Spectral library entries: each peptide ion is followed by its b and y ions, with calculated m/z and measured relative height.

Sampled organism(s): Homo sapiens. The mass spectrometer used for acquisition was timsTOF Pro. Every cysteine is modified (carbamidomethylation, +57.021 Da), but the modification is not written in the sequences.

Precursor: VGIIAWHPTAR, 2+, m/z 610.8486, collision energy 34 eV
<347.204, 56> [y3]|<383.265, 29> [b4]|
<444.257, 34> [y4]|<581.315, 37> [y5]|
<640.382, 40> [b6]|<767.395, 78> [y6]|
<777.441, 17> [b7]|<838.432, 100> [y7]|
<951.516, 67> [y8]|<1064.600, 23> [y9]|
<1121.621, 28> [y10]

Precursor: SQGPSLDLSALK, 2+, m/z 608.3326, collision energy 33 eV
<418.266, 62> [y4]|<457.204, 15> [b5]|
<531.350, 26> [y5]|<646.377, 58> [y6]|
<759.461, 55> [y7]|<846.493, 40> [y8]|
<885.431, 67> [b9]|<943.546, 57> [y9]|
<1000.567, 100> [y10]

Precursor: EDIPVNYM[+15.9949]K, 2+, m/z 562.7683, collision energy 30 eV
<245.077, 4> [b2]|<571.254, 38> [y4]|
<670.323, 28> [y5]|<767.376, 100> [y6]|
<880.460, 21> [y7]|<995.487, 17> [y8]

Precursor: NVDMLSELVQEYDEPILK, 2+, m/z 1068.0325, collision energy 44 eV
<329.146, 100> [b3]|<460.186, 73> [b4]|
<470.334, 77> [y4]|<573.270, 62> [b5]|
<599.376, 63> [y5]|<714.403, 64> [y6]|
<789.345, 55> [b7]|<877.467, 54> [y7]|
<902.429, 63> [b8]|<1001.497, 65> [b9]|
<1006.509, 37> [y8]|<1134.568, 52> [y9]|
<1233.636, 47> [y10]|<1346.720, 18> [y11]|
<1475.763, 41> [y12]|<1562.795, 9> [y13]|
<1665.731, 52> [b14]

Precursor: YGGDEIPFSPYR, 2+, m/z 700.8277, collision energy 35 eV
<278.114, 1> [b3]|<338.182, 2> [y2]|
<393.140, 7> [b4]|<435.235, 6> [y3]|
<522.183, 6> [b5]|<522.267, 7> [y4]|
<635.267, 9> [b6]|<669.336, 3> [y5]|
<732.320, 1> [b7]|<766.388, 100> [y6]|
<879.388, 2> [b8]|<879.472, 10> [y7]|
<966.420, 1> [b9]|<1008.515, 4> [y8]|
<1123.542, 2> [y9]|<1180.563, 1> [y10]|
<1226.536, 1> [b11]|<1237.585, 3> [y11]